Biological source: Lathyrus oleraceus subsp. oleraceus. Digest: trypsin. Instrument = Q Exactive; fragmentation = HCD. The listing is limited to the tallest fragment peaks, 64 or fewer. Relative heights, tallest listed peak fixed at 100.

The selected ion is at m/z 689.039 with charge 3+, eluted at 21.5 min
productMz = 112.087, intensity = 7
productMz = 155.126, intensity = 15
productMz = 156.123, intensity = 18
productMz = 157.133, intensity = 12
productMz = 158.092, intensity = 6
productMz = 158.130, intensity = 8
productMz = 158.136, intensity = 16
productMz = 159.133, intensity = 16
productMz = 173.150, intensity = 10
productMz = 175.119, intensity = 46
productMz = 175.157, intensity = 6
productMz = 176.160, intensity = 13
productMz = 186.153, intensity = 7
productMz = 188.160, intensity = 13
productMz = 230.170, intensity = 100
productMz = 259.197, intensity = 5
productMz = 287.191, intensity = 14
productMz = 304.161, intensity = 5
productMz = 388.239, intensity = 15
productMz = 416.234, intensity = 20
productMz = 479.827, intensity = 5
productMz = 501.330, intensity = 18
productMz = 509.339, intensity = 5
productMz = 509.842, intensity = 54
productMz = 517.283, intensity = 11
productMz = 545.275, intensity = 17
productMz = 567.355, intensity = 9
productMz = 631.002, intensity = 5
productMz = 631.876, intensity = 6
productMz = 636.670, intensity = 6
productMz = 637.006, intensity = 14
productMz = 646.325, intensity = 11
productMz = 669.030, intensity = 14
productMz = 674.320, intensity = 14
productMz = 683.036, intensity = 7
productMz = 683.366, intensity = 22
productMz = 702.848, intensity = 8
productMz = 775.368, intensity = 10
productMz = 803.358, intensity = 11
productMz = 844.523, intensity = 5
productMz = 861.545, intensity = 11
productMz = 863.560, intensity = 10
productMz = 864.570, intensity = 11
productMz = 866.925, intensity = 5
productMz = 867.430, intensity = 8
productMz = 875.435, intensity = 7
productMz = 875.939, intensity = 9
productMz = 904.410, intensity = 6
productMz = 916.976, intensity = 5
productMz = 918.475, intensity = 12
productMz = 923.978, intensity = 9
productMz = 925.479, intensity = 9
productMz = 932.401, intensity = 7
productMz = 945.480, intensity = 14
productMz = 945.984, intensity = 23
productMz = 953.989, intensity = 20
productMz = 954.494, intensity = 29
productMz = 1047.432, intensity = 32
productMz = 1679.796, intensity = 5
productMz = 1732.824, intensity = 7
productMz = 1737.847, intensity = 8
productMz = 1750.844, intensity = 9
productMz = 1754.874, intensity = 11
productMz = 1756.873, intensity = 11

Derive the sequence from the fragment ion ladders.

For precursor m/z 689.039 and charge 3+: neutral mass 2064.095 Da.

b-ion series, N-terminus onward, starting at 1.007 (a proton):
b1 287.191: +286.184 = G with the terminal +229.16
b2 416.234: +129.043 = E
b3 545.275: +129.041 = E
b4 674.320: +129.045 = E
b5 803.358: +129.038 = E
b6 932.401: +129.043 = E
b7 1047.432: +115.031 = D
From the last b ion to the whole peptide (MH+ - H2O): 999.66 = an unassigned stretch

These singly charged ions give only part of the sequence: [TMT6plex]-GEEEEED[999.66].

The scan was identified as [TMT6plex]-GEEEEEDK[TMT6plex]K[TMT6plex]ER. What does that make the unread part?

999.66 = K[TMT6plex]K[TMT6plex]ER (calculated 999.659)
Total: 2064.094 Da calculated, 2064.095 Da from the precursor.

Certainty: 0.99
Peaks accounted for: [(112.087, "R-NH3 immonium"), (158.092, "y1-NH3"), (175.119, "y1"), (230.170, "cleaved tag"), (259.197, "a1"), (287.191, "b1"), (304.161, "y2"), (388.239, "a2"), (416.234, "b2"), (501.330, "y4-NH3^2"), (509.842, "y4^2"), (517.283, "a3"), (545.275, "b3"), (567.355, "y5^2"), (631.876, "y6^2"), (646.325, "a4"), (674.320, "b4"), (683.036, "precursor-H2O^3"), (683.366, "precursor-NH3^3"), (702.848, "b8^2"), (775.368, "a5"), (803.358, "b5"), (904.410, "a6"), (932.401, "b6"), (1047.432, "b7")]